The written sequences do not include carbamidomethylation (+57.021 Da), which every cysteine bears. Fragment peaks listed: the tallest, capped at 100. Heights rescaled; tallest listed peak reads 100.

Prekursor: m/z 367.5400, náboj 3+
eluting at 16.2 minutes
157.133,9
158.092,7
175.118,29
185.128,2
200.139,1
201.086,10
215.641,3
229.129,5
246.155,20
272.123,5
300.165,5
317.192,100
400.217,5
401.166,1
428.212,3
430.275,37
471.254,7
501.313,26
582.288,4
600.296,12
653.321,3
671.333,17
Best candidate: AKAEAEAIAAR (confidence 99%)
Modified residues: none; Theoretical neutral mass: 1099.5986 Da; Precursor neutral mass: 1099.598 Da
Labelled peaks: 157.13: internal AI-CO | 158.09: y(1)-NH3 | 175.12: y(1) | 185.13: internal AI | 200.14: b(2) | 201.09: internal AE | 215.64: y(4)²⁺ | 229.13: y(2)-NH3 | 246.16: y(2) | 272.12: internal AEA | 300.17: y(3)-NH3 | 317.19: y(3) | 400.22: b(4) | 401.17: internal AEAE | 430.28: y(4) | 471.25: b(5) | 501.31: y(5) | 582.29: b(6)-H2O | 600.30: b(6) | 653.32: b(7)-H2O | 671.33: b(7)

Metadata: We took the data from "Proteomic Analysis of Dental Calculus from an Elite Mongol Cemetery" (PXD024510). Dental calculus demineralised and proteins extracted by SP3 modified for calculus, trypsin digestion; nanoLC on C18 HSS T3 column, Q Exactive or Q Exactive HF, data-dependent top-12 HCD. The sample: organism: Homo sapiens; material: dental calculus (archaeological); extract: SP3 protein extraction, trypsin digest. Proteins were cut into peptides with trypsin.